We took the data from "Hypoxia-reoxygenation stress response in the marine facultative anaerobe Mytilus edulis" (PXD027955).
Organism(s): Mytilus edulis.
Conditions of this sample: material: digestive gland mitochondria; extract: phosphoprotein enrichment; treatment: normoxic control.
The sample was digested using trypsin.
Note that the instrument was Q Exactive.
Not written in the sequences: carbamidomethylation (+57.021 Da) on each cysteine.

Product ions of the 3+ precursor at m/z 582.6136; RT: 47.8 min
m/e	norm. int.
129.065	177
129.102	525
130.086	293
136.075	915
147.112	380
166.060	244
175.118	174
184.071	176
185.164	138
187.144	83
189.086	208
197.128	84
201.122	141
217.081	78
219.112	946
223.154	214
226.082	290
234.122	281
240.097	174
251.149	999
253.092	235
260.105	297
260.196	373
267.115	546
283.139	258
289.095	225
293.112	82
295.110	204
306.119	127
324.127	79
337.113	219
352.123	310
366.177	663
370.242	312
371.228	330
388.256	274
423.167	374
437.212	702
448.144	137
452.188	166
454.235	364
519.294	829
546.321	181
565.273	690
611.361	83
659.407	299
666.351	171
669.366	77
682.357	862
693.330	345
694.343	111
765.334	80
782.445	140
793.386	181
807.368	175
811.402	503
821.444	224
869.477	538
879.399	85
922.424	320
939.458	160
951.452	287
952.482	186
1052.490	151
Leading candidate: LHDAQQNQEYMQLK
Assignment confidence: 99%
Also possible: none
Mods: none | Share of listed intensity explained: 68% | Bond coverage: 12 of 13 | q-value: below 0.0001 | Protein match: GOLIM4 (MEDL_21314, A0A8S3RPS2) | Protein positions: 118-131 | Taxon: Mytilus edulis | Measured neutral mass: 1744.819 Da | Residues the ladder does not order: L1-H2
Ions assigned:
* 129.102 = y1-H2O
* 130.086 = y1-NH3
* 136.075 = immonium Y
* 147.112 = y1
* 219.112 = b4^2
* 223.154 = a2
* 251.149 = b2
* 253.092 = int HD
* 260.105 = int MQ
* 260.196 = y2
* 267.115 = int YM-CO
* 283.139 = b5^2
* 293.112 = int EY
* 295.110 = int YM
* 324.127 = int HDA
* 366.177 = b3
* 370.242 = y3-H2O
* 371.228 = y3-NH3
* 388.256 = y3
* 423.167 = int YMQ
* 437.212 = b4
* 452.188 = int HDAQ
* 519.294 = y4
* 565.273 = b5
* 682.357 = y5
* 693.330 = b6
* 793.386 = y6-H2O
* 807.368 = b7
* 811.402 = y6
* 922.424 = y7-NH3
* 939.458 = y7